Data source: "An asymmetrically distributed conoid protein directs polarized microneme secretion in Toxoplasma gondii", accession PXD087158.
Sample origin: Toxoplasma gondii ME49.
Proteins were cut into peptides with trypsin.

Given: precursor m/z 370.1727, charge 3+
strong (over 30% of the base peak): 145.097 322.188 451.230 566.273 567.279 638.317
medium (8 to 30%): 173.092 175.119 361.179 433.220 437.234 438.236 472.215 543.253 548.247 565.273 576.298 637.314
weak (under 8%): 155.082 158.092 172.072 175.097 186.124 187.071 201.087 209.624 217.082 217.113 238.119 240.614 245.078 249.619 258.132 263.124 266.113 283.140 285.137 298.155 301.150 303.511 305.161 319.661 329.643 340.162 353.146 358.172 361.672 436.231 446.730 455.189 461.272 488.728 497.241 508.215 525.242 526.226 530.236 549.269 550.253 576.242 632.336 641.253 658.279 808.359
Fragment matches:
- 158.092: y1-NH3
- 175.119: y1
- 217.113: y3-H2O++
- 263.124: b6-H2O++
- 283.140: b3-H2O
- 301.150: b3
- 305.161: y2-NH3
- 322.188: y2
- 329.643: b7++
- 340.162: b4-H2O
- 358.172: b4
- 433.220: y3-H2O
- 451.230: y3
- 455.189: b5-NH3
- 472.215: b5
- 488.728: y9-NH3++
- 497.241: y9++
- 525.242: b6-H2O
- 526.226: b6-NH3
- 543.253: b6
- 548.247: y4-H2O
- 641.253: b7-NH3
- 658.279: b7
- 808.359: y7
Candidates, best first: {"DGKGNADEFR": 0.99}
PTMs: none; Matched intensity: 34%; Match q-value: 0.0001; Observed mass: 1107.496 Da; Residues the ladder does not order: G2-K3